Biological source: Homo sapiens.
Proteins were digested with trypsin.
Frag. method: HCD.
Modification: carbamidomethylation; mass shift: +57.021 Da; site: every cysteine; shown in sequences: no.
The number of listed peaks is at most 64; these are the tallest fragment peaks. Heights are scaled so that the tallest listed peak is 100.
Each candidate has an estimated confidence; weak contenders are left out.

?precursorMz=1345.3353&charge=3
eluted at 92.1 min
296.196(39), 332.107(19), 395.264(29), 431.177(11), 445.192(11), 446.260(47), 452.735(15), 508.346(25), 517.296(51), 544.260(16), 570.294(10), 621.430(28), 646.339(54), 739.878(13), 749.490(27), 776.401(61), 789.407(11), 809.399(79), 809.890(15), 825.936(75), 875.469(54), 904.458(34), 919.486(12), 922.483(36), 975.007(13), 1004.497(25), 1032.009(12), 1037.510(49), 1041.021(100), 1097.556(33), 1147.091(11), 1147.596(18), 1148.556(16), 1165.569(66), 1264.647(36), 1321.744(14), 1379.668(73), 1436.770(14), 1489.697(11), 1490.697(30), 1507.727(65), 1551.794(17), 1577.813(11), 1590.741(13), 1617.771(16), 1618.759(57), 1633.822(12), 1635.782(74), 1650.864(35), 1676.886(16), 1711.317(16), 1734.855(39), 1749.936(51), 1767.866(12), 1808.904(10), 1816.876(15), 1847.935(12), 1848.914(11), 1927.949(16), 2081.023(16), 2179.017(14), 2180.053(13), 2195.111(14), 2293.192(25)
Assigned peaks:
mz,ion
446.260,y4
517.296,y5 +A
646.339,y6 +E
809.399,y7 +Y
922.483,y8 +L
1037.510,y9 +D
1165.569,y10 +Q
1264.647,y11 +V
1379.668,y12 +D
1507.727,y13 +Q
1635.782,y14 +Q
1734.855,y15 +V
1847.935,y16 +L
2179.017,y19 +SED
1816.876,y32 2+
452.735,y8-H2O 2+
1148.556,y10-NH3
1489.697,y13-H2O
1490.697,y13-NH3
1617.771,y14-H2O
1618.759,y14-NH3
809.890,y14-NH3 2+
332.107,internal SED
431.177,internal VSED
445.192,internal SEDL
Rank 1: [+42.0106]-M[+15.9949]LVVLLQGTREEDDVVSEDLVQQDVQDLYEAGELK
Estimated confidence: 90%
Competing matches: nothing close
Mods: acetylation on the N-terminus and oxidation on M1 | Chemical formula: C173H281N43O65S | Precursor mass error: +2.9 ppm | Intensity explained: 49% | From protein: Annexin A6 (ANXA6, P08133) | Position in protein: 157-191 | Residues the ladder does not order: M1-V3, V4-V16, S17-D19, G32-K35